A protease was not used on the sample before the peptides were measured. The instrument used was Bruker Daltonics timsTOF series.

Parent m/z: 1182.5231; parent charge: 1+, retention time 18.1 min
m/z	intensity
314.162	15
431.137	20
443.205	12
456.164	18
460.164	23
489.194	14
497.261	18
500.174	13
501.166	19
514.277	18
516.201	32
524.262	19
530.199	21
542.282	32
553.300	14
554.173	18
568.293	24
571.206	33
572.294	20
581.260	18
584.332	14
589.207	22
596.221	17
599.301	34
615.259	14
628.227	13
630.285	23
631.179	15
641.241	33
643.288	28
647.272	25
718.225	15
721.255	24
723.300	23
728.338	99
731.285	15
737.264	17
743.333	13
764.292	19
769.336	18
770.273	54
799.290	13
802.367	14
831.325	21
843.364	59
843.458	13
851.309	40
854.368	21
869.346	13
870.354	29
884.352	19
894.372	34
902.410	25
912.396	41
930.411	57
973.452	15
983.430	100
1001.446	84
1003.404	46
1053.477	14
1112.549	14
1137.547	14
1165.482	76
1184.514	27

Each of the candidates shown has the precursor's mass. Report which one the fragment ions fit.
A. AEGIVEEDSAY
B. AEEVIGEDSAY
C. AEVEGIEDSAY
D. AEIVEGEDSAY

Answer: D (AEIVEGEDSAY). Matching b and y ions: 5 for A, 7 for B, 5 for C and 10 for D.

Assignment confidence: high
Annotation:
314.162 → b3+
431.137 → internal EGED
514.277 → a5+
524.262 → b5-H2O+
542.282 → b5+
599.301 → b6+
641.241 → y6+
728.338 → b7+
770.273 → y7+
843.364 → b8+
851.309 → y8-H2O+
869.346 → y8+
902.410 → a9+
912.396 → b9-H2O+
930.411 → b9+
973.452 → a10+
983.430 → b10-H2O+
1001.446 → b10+
1165.482 → prec-NH3+